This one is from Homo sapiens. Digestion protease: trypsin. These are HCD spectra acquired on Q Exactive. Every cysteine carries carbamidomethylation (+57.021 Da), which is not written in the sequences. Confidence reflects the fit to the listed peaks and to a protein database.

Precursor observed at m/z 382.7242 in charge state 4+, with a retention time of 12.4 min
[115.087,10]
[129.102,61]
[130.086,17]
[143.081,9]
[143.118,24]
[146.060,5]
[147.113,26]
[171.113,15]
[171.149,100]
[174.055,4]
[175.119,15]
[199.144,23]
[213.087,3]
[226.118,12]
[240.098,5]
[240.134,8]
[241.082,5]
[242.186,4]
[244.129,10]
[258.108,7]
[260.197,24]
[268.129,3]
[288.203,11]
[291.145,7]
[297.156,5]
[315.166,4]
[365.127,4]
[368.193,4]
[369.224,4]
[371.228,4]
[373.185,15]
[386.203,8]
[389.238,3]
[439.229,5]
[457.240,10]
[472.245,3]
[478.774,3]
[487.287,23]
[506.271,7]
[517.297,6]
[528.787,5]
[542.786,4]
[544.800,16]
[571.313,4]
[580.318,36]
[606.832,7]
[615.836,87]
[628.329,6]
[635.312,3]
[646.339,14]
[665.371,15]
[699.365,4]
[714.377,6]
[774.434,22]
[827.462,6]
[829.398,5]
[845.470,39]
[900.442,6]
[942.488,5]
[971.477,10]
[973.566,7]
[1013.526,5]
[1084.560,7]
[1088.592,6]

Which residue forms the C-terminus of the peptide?
Lysine, written K.

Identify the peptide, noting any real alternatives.
VVVAADKAKEQELK
Probability correct: 99%

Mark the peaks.
115.087 -> AA-CO internal, 129.102 -> y1-H2O, 130.086 -> y1-NH3, 143.081 -> AA internal, 143.118 -> VA-CO internal, 147.113 -> y1, 171.113 -> VA internal, 171.149 -> a2, 199.144 -> b2, 240.098 -> EQ-H2O internal, 242.186 -> y2-H2O, 244.129 -> DK internal, 258.108 -> EQ internal, 260.197 -> y2, 315.166 -> ADK internal, 368.193 -> KEQ-H2O internal, 371.228 -> y3-H2O, 386.203 -> KEQ internal, 389.238 -> y3, 457.240 -> AKEQ internal, 478.774 -> y8-NH3^2, 487.287 -> y8^2, 517.297 -> y4, 544.800 -> y9^2, 571.313 -> y10-H2O^2, 580.318 -> y10^2, 606.832 -> y11-H2O^2, 615.836 -> y11^2, 628.329 -> y5-H2O, 646.339 -> y5, 665.371 -> y12^2, 774.434 -> y6, 827.462 -> y7-H2O, 845.470 -> y7, 973.566 -> y8, 1088.592 -> y9

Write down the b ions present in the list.
b2.

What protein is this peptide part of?
Titin (TTN, Q8WZ42), residues 479 to 492.

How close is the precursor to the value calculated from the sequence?
Error in ppm: +0.6 (calculated m/z 382.7240).